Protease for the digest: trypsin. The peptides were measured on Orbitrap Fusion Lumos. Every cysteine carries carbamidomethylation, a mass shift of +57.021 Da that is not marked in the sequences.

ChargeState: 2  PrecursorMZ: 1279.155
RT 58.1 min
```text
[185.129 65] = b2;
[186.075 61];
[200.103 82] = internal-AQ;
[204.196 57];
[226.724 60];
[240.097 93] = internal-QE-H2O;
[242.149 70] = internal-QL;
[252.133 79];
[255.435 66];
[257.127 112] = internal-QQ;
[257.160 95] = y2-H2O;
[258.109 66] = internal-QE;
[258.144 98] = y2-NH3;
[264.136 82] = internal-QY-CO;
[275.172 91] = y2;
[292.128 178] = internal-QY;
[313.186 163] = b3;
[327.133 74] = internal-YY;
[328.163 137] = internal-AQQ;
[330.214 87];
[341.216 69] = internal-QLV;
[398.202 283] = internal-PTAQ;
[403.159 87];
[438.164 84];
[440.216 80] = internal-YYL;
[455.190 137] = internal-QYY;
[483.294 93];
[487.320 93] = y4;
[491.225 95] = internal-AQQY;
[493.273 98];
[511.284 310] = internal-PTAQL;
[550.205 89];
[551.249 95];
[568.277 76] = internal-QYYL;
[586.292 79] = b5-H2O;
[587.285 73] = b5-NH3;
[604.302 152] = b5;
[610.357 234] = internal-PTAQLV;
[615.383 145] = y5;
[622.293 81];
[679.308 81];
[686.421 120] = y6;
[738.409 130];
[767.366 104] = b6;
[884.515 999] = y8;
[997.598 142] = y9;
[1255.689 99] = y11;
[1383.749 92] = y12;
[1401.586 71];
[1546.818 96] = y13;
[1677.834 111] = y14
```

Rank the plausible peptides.
IAQQYYLMYQEEIPTAQLVQK
ID confidence: 0.99
Other candidates: none